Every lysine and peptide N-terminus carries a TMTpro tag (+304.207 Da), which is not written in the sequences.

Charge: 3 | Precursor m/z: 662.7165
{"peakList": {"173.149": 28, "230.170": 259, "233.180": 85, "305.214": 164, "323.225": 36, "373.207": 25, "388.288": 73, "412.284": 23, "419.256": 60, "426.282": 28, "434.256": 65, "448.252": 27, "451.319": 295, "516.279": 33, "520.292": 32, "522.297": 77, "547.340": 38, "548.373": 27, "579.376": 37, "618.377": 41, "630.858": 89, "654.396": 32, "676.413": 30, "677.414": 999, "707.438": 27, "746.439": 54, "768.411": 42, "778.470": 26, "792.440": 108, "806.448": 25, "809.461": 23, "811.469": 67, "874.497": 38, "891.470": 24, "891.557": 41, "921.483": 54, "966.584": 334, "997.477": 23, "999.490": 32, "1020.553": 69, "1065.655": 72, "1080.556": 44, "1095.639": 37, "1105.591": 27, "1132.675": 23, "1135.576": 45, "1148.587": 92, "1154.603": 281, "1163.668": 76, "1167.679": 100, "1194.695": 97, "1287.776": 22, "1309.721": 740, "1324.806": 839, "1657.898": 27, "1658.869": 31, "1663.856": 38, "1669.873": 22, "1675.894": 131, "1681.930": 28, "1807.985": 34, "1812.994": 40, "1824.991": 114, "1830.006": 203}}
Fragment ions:
  305.214 whole tag
  419.256 b1+
  426.282 b2++
  451.319 y1+
  677.414 y3+
  768.411 b8++
  792.440 y4+
  921.483 y5+
  966.584 b3+
  1020.553 y6+
  1065.655 b4+
  1135.576 y7+
  1194.695 b5+
  1309.721 b6+
Best candidate: NKDVEDPEK - almost certain
PTMs: only the fixed ones
Precursor mass error: +1.3 ppm
From protein: Electron transfer flavoprotein regulatory factor 1 (Etfrf1, Q91V16)
Position in protein: 41-49
Neutral mass: 1985.128 Da
Order not fixed by the main ion series: P7-E8

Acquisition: Organism: Mus musculus. The sample: strain: C57BL/6J; genotype: wild type; mixed in run: ages 6, 15, 24 and 30 months. enzyme=trypsin. Measured on Orbitrap Fusion Lumos.